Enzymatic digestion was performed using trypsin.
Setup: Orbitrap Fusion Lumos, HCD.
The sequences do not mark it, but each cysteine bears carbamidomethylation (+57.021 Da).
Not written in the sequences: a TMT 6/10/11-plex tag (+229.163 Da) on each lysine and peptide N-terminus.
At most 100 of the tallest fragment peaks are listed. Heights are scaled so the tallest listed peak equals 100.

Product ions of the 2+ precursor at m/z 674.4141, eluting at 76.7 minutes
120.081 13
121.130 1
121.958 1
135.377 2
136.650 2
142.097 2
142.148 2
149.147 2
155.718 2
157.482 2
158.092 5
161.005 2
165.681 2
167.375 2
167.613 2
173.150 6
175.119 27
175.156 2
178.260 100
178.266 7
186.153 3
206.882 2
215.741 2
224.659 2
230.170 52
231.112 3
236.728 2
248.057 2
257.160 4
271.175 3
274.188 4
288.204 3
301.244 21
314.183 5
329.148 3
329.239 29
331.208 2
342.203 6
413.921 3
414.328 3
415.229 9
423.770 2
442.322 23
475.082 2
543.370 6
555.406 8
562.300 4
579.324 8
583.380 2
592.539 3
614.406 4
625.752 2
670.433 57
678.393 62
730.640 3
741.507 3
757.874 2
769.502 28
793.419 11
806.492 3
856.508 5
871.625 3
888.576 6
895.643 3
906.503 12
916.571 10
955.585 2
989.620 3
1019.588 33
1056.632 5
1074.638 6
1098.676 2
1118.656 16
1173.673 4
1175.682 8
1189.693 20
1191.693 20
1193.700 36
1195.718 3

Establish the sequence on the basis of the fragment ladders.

A neutral mass of 1346.814 Da follows from the precursor at m/z 674.4141 with charge 2+.

We read the y series from the C-terminus, starting from water plus a proton (19.018):
y1 175.119: +156.101 = R
y2 274.188: +99.069 = V
y3 331.208: +57.020 = G
y5 579.324: +248.116 = tentatively F + T, order unknown
y6 678.393: +99.069 = V
y7 793.419: +115.026 = D
y8 906.503: +113.084 = L/I
y9 1019.588: +113.085 = L/I
MH+ exceeds the last y ion by 328.23, corresponding to V with the terminal +229.16

Stepping through the b ions from the N-terminus, beginning from a proton (1.007):
b1 329.239: +328.232 = V with the terminal +229.16
b2 442.322: +113.083 = L/I
b3 555.406: +113.084 = L/I
b4 670.433: +115.027 = D
b5 769.502: +99.069 = V
b6 916.571: +147.069 = F
b8 1074.638: +158.067 = tentatively A + S, or G + T, order unknown
(MH+ - H2O) less the final b ion: 255.17 = tentatively R + V, order unknown

The complement of y 331.208 lies 101.05 from b 916.571: T

With a calculated mass of 1346.812 Da, VLLDVFTGVR is the matched peptide. The masses do not tell L from I, so that choice is not read from the ladders.

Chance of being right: 99%
Fragment matches: 120.08 imm F, 158.09 y1-NH3, 175.12 y1, 230.17 intact tag, 257.16 y2-NH3, 274.19 y2, 301.24 a1, 314.18 y3-NH3, 329.24 b1, 331.21 y3, 342.20 internal LLD, 414.33 a2, 415.23 y4-NH3, 442.32 b2, 555.41 b3, 562.30 y5-NH3, 579.32 y5, 670.43 b4, 678.39 y6, 741.51 a5, 769.50 b5, 793.42 y7, 888.58 a6, 906.50 y8, 916.57 b6, 1019.59 y9, 1056.63 b8-H2O, 1074.64 b8